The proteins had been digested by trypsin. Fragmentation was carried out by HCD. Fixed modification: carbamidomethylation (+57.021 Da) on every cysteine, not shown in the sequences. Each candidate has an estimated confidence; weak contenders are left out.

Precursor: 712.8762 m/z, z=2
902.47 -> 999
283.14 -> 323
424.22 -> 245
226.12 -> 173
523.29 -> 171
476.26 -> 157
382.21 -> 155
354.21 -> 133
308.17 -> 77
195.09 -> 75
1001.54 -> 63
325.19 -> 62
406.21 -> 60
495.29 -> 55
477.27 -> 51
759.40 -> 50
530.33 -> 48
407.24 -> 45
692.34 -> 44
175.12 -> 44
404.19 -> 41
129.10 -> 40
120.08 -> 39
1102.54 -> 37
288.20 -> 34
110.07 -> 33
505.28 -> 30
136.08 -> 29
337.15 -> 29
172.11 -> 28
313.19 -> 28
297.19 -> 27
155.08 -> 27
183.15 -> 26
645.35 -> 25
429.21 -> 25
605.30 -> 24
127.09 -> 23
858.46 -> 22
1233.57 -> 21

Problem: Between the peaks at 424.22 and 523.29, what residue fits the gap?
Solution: Between the peaks lies a gap of 99.07, matching valine (V), for which the residue mass is 99.07.

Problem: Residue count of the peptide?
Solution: The peptide is 13 residues long.

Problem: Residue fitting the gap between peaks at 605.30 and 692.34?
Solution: A residue mass of 87.03, that of serine (S), matches the observed gap of 87.04.

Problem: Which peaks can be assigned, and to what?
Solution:
175.12: y1
476.26: y4
605.30: y5
692.34: y6
902.47: y8
1001.54: y9
424.22: b4
523.29: b5
406.21: b4-H2O
505.28: b5-H2O
495.29: a5
127.09: internal GP-CO
155.08: internal GP
226.12: internal PQ
283.14: internal GPQ
325.19: internal PQV
382.21: internal GPQV
120.08: immonium F

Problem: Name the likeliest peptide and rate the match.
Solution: (+42.01)-VGPQVPLSEPGFR (90%)